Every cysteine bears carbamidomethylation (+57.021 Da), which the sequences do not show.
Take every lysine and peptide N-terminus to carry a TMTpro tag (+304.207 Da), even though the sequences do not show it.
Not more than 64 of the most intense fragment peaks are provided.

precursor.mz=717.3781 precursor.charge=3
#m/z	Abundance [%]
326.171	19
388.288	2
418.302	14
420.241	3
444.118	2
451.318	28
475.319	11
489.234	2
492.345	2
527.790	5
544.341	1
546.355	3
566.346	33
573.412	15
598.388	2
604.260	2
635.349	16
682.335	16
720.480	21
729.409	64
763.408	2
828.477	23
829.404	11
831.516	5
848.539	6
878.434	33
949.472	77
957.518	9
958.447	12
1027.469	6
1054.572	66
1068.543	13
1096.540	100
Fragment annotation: 451.318 (y1), 566.346 (y2), 729.409 (y3), 828.477 (y4), 957.518 (y5), 1054.572 (y6), 527.790 (y6²⁺), 418.302 (b1), 475.319 (b2), 635.349 (b3), 763.408 (b4), 878.434 (b5), 949.472 (b6), 1096.540 (b7), 1068.543 (a7), 326.171 (int(PEV)), 489.234 (int(PEVY)), 604.260 (int(PEVYD))
Top candidate: LGCQDAFPEVYDK (confidence 90%)
Formula: C84[13C]14H150N18[15N]4O29S | Calculated mass: 2149.1011 Da | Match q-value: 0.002 | Protein match: Delta(24)-sterol reductase (DHCR24, Q15392) | Organism: Homo sapiens | Observed mass: 2149.112 Da | Order not shown by the fragments: none

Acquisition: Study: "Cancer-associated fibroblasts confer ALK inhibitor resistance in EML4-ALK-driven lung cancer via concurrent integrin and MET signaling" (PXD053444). Source organism: Homo sapiens. The sample: run type: fraction series; extract: whole proteome (no phospho-enrichment); tmt channels: vehicle (DMSO) or ALK inhibitor (AL1), monoculture or coculture with fibroblasts, 4 replicates each; fraction: 13. The protease used was trypsin. What were the spectra measured on? Q Exactive.